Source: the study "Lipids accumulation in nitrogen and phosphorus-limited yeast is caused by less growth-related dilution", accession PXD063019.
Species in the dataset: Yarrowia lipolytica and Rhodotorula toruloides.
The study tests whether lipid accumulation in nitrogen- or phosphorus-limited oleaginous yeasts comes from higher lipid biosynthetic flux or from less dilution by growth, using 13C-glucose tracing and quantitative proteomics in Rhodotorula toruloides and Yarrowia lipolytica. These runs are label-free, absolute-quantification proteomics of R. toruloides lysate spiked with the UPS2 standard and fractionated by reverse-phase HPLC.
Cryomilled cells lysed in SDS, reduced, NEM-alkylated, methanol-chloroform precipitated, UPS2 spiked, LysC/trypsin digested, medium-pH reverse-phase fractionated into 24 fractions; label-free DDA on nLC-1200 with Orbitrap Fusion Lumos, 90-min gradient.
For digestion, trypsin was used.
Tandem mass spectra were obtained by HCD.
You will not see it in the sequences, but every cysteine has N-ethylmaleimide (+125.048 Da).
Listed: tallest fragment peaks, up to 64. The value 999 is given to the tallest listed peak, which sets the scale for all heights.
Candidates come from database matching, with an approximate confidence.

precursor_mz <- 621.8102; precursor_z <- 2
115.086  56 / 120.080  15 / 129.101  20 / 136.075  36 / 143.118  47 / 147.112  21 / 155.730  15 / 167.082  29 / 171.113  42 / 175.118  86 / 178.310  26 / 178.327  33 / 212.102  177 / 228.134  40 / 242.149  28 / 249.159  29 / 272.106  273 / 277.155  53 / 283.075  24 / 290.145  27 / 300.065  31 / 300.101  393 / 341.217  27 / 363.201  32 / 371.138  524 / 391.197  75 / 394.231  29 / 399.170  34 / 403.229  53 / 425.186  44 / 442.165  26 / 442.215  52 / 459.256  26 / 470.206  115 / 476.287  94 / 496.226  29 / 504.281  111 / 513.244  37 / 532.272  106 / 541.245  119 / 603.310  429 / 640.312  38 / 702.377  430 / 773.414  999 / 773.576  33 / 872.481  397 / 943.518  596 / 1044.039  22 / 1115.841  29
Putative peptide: ACAVAVAELDR (0.99)
Calculated monoisotopic mass: 1241.6074 Da | Explained intensity: 79% | Bond coverage: 9 of 10 | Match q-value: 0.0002 | Precursor neutral mass: 1241.606 Da | Order taken from the database: A1-C2
Fragment ions:
175.118  y1+
290.145  y2+
403.229  y3+
532.272  y4+
603.310  y5+
702.377  y6+
773.414  y7+
872.481  y8+
943.518  y9+
300.101  b2+
371.138  b3+
470.206  b4+
541.245  b5+
640.312  b6+
272.106  a2+
143.118  int AV-CO
171.113  int AV
242.149  int AVA
341.217  int AVAV
399.170  int CAV